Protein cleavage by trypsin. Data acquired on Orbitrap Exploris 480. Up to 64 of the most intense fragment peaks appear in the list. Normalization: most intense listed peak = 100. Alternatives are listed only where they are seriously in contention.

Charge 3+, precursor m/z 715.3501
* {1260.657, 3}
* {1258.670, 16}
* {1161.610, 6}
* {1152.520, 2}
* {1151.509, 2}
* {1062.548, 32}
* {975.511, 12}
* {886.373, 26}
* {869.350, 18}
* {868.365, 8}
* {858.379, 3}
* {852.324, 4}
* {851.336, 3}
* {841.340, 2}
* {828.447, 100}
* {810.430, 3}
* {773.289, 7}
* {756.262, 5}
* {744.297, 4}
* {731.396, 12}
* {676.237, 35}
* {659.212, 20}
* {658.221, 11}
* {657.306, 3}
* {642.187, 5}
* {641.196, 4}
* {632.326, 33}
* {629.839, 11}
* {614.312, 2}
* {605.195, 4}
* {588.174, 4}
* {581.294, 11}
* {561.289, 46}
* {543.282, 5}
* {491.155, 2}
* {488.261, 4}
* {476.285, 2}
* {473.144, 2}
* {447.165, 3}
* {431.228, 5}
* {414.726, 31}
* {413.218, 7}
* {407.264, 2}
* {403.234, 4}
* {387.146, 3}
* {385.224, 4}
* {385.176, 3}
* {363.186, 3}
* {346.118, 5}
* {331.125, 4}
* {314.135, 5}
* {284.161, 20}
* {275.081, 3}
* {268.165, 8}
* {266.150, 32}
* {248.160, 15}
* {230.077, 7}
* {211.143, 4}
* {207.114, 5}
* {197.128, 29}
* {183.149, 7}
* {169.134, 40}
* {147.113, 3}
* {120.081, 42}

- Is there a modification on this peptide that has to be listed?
  Yes, the peptide bears carbamidomethylation on C4.

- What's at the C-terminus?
  Lysine, symbol K.

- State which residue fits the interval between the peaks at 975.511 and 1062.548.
  Taking the difference yields 87.037, in agreement with serine (S), residue mass 87.032.

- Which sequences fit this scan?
  DNTC[+57.0215]NAPIPVSFPVAPTDTK 0.99

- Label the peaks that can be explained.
  120.081 is Imm-F; 147.113 is y1; 169.134 is int PV-CO; 183.149 is int PI-CO; 197.128 is int PV; 211.143 is int PI; 230.077 is b2; 248.160 is y2; 266.150 is int PVS-H2O; 268.165 is int PVA; 275.081 is int C[+57.0215]N; 284.161 is int PVS; 314.135 is int PTD; 331.125 is b3; 346.118 is int C[+57.0215]NA; 363.186 is y3; 407.264 is int PIPV; 414.726 is y8++; 431.228 is int PVSF; 447.165 is int TC[+57.0215]NA; 473.144 is b4-H2O; 488.261 is y9++; 491.155 is b4; 543.282 is y5-H2O; 561.289 is y5; 581.294 is int PVAPTD; 588.174 is b5-NH3; 605.195 is b5; 614.312 is y6-H2O; 629.839 is y12++; 632.326 is y6; 658.221 is b6-H2O; 659.212 is b6-NH3; 676.237 is b6; 731.396 is y7; 756.262 is b7-NH3; 773.289 is b7; 810.430 is y8-H2O; 828.447 is y8; 858.379 is a8; 868.365 is b8-H2O; 869.350 is b8-NH3; 886.373 is b8; 975.511 is y9; 1062.548 is y10; 1151.509 is b11-H2O; 1152.520 is b11-H2O isotope; 1161.610 is y11; 1258.670 is y12

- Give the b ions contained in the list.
  b2, b3, b4, b5, b6, b7 and b8.

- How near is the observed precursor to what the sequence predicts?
  Taking 715.3491 as the calculated m/z, the error equals +1.4 ppm.